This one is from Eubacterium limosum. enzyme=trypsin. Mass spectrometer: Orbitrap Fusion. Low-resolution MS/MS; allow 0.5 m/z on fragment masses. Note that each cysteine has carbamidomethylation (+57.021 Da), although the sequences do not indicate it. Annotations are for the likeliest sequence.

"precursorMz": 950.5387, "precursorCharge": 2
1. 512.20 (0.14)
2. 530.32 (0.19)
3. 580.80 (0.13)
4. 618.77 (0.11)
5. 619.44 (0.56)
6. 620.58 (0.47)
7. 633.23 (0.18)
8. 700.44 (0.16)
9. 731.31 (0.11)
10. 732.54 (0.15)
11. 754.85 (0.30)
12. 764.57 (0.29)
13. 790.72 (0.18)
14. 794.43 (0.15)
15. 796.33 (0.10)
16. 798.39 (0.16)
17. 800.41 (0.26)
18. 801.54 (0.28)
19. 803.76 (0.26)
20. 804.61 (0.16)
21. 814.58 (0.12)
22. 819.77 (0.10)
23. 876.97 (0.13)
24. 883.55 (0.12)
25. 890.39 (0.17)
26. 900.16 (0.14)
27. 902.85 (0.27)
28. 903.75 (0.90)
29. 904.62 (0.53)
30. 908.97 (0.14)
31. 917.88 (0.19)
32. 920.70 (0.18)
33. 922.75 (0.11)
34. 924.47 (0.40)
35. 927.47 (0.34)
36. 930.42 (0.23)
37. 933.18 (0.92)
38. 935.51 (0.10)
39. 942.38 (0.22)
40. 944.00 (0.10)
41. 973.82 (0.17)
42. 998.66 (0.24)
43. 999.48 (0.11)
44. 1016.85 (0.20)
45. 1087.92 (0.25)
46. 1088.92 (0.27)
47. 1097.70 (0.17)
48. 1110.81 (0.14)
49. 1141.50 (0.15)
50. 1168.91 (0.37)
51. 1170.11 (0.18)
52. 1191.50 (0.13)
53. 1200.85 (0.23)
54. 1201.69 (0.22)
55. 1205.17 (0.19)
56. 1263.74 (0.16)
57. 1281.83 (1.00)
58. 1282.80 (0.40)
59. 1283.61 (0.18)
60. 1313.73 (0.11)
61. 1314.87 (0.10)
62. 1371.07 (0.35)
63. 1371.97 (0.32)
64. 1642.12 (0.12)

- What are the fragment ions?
  b5 530.32, y5 619.44, b7 700.44, y6 732.54, y14 2+ 754.85, y15 2+ 798.39, y7 803.76, y7 13C 804.61, y8 902.85, b9 927.47, y9 973.82, b10 998.66, b10 13C 999.48, y10 1087.92, b11 1097.70, b12 1168.91, y11 1200.85, b13-H2O 1263.74, b13 1281.83, b13 13C 1282.80, y13 1371.07, y13 13C 1371.97

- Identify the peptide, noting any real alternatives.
  FGTSHGLLNAVALPYVLK
ID confidence: 0.99

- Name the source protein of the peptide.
  Iron-containing alcohol dehydrogenase (PTZ04_10790, A0ABT5UQQ7), residues 270 to 287 (other genes whose proteins hold it: 2).

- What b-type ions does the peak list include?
  b5, b7, b9, b10, b11, b12 and b13.